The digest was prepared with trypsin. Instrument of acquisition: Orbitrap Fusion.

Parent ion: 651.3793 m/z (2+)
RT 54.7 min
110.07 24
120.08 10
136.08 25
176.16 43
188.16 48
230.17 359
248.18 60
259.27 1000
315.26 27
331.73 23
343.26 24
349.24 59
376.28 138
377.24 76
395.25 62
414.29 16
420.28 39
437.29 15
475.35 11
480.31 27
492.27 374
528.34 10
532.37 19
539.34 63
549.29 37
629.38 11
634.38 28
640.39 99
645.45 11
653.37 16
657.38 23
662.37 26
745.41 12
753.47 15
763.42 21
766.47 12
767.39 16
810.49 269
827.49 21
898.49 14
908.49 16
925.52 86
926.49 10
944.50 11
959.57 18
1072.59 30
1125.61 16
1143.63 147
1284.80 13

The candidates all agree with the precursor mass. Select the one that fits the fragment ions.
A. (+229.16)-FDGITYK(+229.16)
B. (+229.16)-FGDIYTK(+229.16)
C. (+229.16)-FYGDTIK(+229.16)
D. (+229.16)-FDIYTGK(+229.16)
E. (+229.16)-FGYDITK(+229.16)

(+229.16)-FDGITYK(+229.16), labeled A. b and y ion matches: 12 for A, 8 for B, 4 for C, 6 for D and 4 for E.

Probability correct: 99%
Marked peaks:
imm F 120.08
imm Y 136.08
tag ion 230.17
a1 349.24
y1 376.28
b1 377.24
b2 492.27
y2 539.34
b3 549.29
a4 634.38
y3 640.39
b4 662.37
b5-H2O 745.41
y4 753.47
b5 763.42
y5 810.49
a6 898.49
y6-NH3 908.49
y6 925.52
b6 926.49
Likely co-fragmented peptide: (+229.16)-LANELGVK(+229.16), 2+, precursor 651.41. Ions: b2 414.29, y2 475.35, b3 528.34, y3 532.37, y4 645.45, b4 657.38, b6 827.49, y7 959.57